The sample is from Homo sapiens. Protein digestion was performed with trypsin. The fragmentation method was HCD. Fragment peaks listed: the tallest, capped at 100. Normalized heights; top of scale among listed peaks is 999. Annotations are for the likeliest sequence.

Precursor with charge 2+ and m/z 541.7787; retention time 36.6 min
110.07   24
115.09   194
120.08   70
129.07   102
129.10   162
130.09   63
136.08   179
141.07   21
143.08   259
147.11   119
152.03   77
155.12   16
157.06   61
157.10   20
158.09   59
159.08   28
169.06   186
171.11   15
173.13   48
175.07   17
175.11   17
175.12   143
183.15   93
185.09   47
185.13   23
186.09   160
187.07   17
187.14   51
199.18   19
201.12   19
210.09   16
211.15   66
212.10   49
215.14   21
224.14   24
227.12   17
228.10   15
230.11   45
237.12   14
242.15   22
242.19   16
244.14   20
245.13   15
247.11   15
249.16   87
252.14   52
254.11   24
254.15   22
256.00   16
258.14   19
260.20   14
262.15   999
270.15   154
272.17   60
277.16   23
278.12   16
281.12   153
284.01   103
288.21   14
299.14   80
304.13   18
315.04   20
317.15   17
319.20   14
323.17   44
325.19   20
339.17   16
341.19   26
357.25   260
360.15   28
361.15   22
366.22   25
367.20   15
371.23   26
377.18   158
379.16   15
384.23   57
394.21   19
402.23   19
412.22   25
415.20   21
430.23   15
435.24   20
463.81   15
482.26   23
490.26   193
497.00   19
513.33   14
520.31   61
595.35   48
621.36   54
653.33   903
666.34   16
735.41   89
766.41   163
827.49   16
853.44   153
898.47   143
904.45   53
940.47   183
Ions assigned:
175.12,y1
262.15,y2
377.18,y3
490.26,y4
653.33,y5
766.41,y6
853.44,y7
940.47,y8
143.08,b2
230.11,b3
317.15,b4
430.23,b5
158.09,y1-NH3
244.14,y2-H2O
245.13,y2-NH3
360.15,y3-NH3
212.10,b3-H2O
299.14,b4-H2O
412.22,b5-H2O
115.09,a2
402.23,a5
141.07,internal AS-H2O
157.06,internal SS-H2O
159.08,internal AS
173.13,internal SI-CO
175.07,internal SS
201.12,internal SI
249.16,internal IY-CO
277.16,internal IY
136.08,immonium Y
Possible identities:
1. AASSIYIN[+0.9840]SR	very strong
Modified residues: deamidation on N8
Matched intensity: 56%
Bond coverage: 8 of 9
Organism: Homo sapiens